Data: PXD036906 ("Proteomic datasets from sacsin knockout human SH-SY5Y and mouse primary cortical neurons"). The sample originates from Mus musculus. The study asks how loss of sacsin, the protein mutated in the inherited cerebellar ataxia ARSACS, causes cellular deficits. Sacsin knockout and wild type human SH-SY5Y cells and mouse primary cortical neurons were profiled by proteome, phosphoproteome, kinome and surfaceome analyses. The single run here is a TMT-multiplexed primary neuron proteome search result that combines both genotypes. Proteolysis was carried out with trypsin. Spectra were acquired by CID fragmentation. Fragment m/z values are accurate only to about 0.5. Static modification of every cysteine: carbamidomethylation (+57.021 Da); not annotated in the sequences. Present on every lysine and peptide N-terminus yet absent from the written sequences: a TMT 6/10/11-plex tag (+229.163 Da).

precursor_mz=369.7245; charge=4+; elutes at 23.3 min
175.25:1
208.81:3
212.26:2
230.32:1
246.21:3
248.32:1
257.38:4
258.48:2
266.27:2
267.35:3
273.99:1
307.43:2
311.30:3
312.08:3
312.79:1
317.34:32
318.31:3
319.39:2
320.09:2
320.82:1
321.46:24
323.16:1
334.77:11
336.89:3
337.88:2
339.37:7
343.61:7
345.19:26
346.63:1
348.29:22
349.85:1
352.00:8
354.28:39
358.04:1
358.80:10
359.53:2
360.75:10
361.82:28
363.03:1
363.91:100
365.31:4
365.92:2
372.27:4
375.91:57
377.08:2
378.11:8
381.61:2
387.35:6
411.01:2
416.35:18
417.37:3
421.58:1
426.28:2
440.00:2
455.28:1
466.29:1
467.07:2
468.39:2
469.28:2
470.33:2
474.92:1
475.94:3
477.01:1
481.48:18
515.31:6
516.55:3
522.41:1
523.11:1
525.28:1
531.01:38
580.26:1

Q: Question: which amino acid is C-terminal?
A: Arginine [R].

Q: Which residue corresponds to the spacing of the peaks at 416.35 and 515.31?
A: The two peaks differ by 98.96; this matches valine (V), residue mass 99.07.

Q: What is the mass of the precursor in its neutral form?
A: 1474.869 Da, from (m/z − 1.00728) × 4.

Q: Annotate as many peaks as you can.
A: y2+ +AR = 246.21 | y3+ +A = 317.34 | y4+ +V = 416.35 | y5+ +V = 515.31 | y7++ +PN = 363.91 | b4++ = 375.91 | b6+++ +PN = 321.46 | b7++ +V = 531.01 | b7+++ = 354.28 | b6++ or b2-H2O+ = 481.48 | y4+ iso1 = 417.37

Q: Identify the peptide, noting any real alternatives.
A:
1. RLNHPNVVAAR, probability 0.98

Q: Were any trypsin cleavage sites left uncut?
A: 1 (after R1).

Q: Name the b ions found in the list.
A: b4, b6 and b7.

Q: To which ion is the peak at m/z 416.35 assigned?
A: m/z 416.35 is labelled y4+, which refers to the last 4 residues (VAAR), charge 1+.